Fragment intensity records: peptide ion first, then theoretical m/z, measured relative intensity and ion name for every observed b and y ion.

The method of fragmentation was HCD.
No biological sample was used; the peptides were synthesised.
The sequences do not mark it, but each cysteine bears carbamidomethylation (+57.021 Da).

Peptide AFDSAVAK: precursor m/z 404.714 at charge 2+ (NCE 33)
147.113=25 (y1)
218.150=68 (y2)
219.113=16 (b2)
317.218=25 (y3)
334.140=4 (b3)
369.195=2 (y7(2+))
388.255=12 (y4)
421.172=7 (b4)
475.287=38 (y5)
590.314=100 (y6)
737.383=16 (y7)

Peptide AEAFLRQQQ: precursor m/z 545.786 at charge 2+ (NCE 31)
147.076=16 (y1)
201.087=100 (b2)
272.124=27 (b3)
559.295=30 (y4)
672.379=51 (y5)
816.436=11 (b7)
819.447=43 (y6)
890.484=80 (y7)
944.495=13 (b8)

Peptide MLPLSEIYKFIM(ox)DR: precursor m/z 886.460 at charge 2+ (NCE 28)
175.119=4 (y1)
245.132=5 (b2)
342.185=4 (b3)
550.265=2 (y4)
659.329=5 (y10(2+))
671.343=4 (b6)
697.334=5 (y5)
764.397=100 (y12(2+))
784.427=2 (b7)
820.939=5 (y13(2+))
825.429=5 (y6)
988.492=9 (y7)
1101.576=5 (y8)
1230.619=4 (y9)
1317.651=5 (y10)
1527.788=7 (y12)

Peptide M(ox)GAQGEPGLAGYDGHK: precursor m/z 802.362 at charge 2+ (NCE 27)
205.064=12 (b2)
276.101=15 (b3)
341.193=8 (y3)
404.160=12 (b4)
456.220=5 (y4)
461.181=3 (b5)
507.754=5 (y10(2+))
590.224=18 (b6)
619.283=2 (y5)
664.815=3 (y13(2+))
676.305=11 (y6)
700.334=5 (y14(2+))
747.342=12 (y7)
857.382=3 (b9)
860.426=3 (y8)
917.448=5 (y9)
928.419=3 (b10)
1014.500=100 (y10)
1143.543=5 (y11)
1200.564=25 (y12)
1328.623=6 (y13)

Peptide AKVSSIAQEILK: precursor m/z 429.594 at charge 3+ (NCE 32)
147.113=45 (y1)
200.139=20 (b2)
260.197=57 (y2)
299.208=8 (b3)
315.695=2 (y5(2+))
351.213=5 (y6(2+))
373.281=27 (y3)
386.240=6 (b4)
473.272=56 (b5)
502.324=48 (y4)
544.322=5 (y10(2+))
586.356=34 (b6)
630.382=49 (y5)
657.393=7 (b7)
701.419=100 (y6)
785.452=3 (b8)
814.503=2 (y7)
914.494=3 (b9)
988.567=1 (y9)

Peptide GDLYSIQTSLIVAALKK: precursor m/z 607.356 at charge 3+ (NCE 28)
147.113=3 (y1)
173.056=5 (b2)
275.208=3 (y2)
286.140=23 (b3)
388.292=2 (y3)
449.203=3 (b4)
459.329=4 (y4)
522.345=4 (y10(2+))
530.366=9 (y5)
536.235=2 (b5)
586.374=24 (y11(2+))
629.434=12 (y6)
642.916=20 (y12(2+))
686.432=100 (y13(2+))
742.519=11 (y7)
767.964=82 (y14(2+))
824.506=13 (y15(2+))
855.603=6 (y8)
942.635=12 (y9)
1043.682=20 (y10)
1171.741=10 (y11)

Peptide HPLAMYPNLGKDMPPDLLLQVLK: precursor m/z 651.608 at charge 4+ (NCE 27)
147.113=15 (y1)
235.119=19 (b2)
260.197=8 (y2)
357.250=9 (y6(2+))
359.265=11 (y3)
413.792=5 (y7(2+))
419.240=8 (b4)
462.723=4 (b8(2+))
487.324=22 (y4)
522.592=4 (b14(3+))
550.281=29 (b5)
568.358=28 (y10(2+))
593.285=6 (b16(3+))
600.408=100 (y5)
631.029=18 (y17(3+))
668.674=5 (b18(3+))
669.337=20 (b12(2+))
713.344=54 (b6)
713.492=50 (y6)
734.857=53 (b13(2+))
783.384=5 (b14(2+))
783.950=12 (y14(2+))
826.576=17 (y7)
840.492=9 (y15(2+))
889.424=70 (b16(2+))
897.513=7 (y16(2+))
924.440=14 (b8)
941.603=20 (y8)
945.966=42 (b17(2+))
1002.508=10 (b18(2+))
1038.656=26 (y9)
1135.708=5 (y10)
1337.667=3 (b12)
1468.708=4 (b13)

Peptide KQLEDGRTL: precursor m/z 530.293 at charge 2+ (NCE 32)
233.150=3 (y2)
257.161=9 (b2)
370.245=5 (b3)
414.222=2 (b7(2+))
446.272=39 (y4)
464.746=1 (b8(2+))
466.246=1 (y8(2+))
499.287=2 (b4)
561.299=22 (y5)
614.314=5 (b5)
690.342=39 (y6)
803.426=100 (y7)
931.484=52 (y8)

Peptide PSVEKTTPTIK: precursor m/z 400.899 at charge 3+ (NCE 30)
147.113=59 (y1)
185.092=39 (b2)
229.652=22 (y4(2+))
260.197=29 (y2)
271.153=1 (b5(2+))
280.176=1 (y5(2+))
284.160=18 (b3)
321.676=3 (b6(2+))
361.245=16 (y3)
372.200=8 (b7(2+))
394.747=7 (y7(2+))
413.203=22 (b4)
420.727=2 (b8(2+))
458.297=100 (y4)
508.803=11 (y9(2+))
541.298=11 (b5)
552.319=35 (y10(2+))
559.345=27 (y5)
660.393=41 (y6)
743.393=4 (b7)
788.488=18 (y7)
917.530=23 (y8)
941.494=5 (b9)

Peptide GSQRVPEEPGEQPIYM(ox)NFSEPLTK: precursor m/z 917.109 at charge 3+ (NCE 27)
147.113=5 (y1)
248.160=15 (y2)
361.245=2 (y3)
429.220=12 (b4)
442.217=3 (b8(2+))
458.297=65 (y4)
490.743=3 (b9(2+))
519.254=6 (b10(2+))
528.289=41 (b5)
541.763=2 (y9(2+))
583.775=19 (b11(2+))
587.340=7 (y5)
623.295=10 (y10(2+))
625.342=1 (b6)
647.805=31 (b12(2+))
674.372=21 (y6)
696.331=12 (b13(2+))
728.363=77 (y12(2+))
752.873=11 (b14(2+))
754.384=18 (b7)
792.392=3 (y13(2+))
821.440=10 (y7)
834.405=5 (b15(2+))
883.427=100 (b8)
885.424=7 (y15(2+))
907.923=3 (b16(2+))
933.951=16 (y16(2+))
935.483=24 (y8)
964.944=2 (b17(2+))
1037.501=7 (b10)
1038.478=5 (b18(2+))
1082.519=19 (y9)
1111.520=4 (y19(2+))
1146.516=2 (b20(2+))
1166.544=34 (b11)
1245.582=32 (y10)
1294.602=57 (b12)
1358.666=5 (y11)
1455.719=41 (y12)
1504.739=7 (b14)
1583.777=2 (y13)
1667.802=1 (b15)

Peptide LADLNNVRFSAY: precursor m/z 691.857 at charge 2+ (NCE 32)
182.081=40 (y1)
185.128=48 (b2)
253.118=21 (y2)
300.155=100 (b3)
340.150=2 (y3)
413.239=4 (b4)
448.751=4 (b8(2+))
487.219=3 (y4)
522.285=2 (b9(2+))
527.282=4 (b5)
565.801=3 (b10(2+))
641.325=3 (b6)
643.320=48 (y5)
740.394=2 (b7)
742.388=27 (y6)
856.431=42 (y7)
896.495=12 (b8)
970.474=88 (y8)
1043.563=4 (b9)
1083.558=28 (y9)
1130.595=7 (b10)
1198.585=51 (y10)
1201.632=6 (b11)
1269.622=18 (y11)

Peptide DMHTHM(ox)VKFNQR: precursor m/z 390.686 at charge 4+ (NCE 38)
175.119=34 (y1)
247.075=1 (b2)
282.648=2 (y4(2+))
303.178=31 (y2)
311.624=4 (b5(2+))
346.696=16 (y5(2+))
384.134=7 (b3)
385.141=4 (b6(2+))
396.230=3 (y6(2+))
417.220=55 (y3)
469.747=3 (y7(2+))
485.181=2 (b4)
538.277=2 (y8(2+))
564.289=100 (y4)
622.240=4 (b5)
692.384=47 (y5)
769.276=2 (b6)
791.452=18 (y6)
938.488=2 (y7)

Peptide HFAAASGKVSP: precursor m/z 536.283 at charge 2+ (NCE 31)
116.071=100 (y1)
203.103=98 (y2)
285.135=37 (b2)
356.172=8 (b3)
385.701=9 (b8(2+))
427.209=11 (b4)
435.235=28 (b9(2+))
478.751=44 (b10(2+))
498.246=12 (b5)
642.299=9 (b7)
770.394=34 (b8)
787.431=10 (y9)
869.463=49 (b9)
956.495=36 (b10)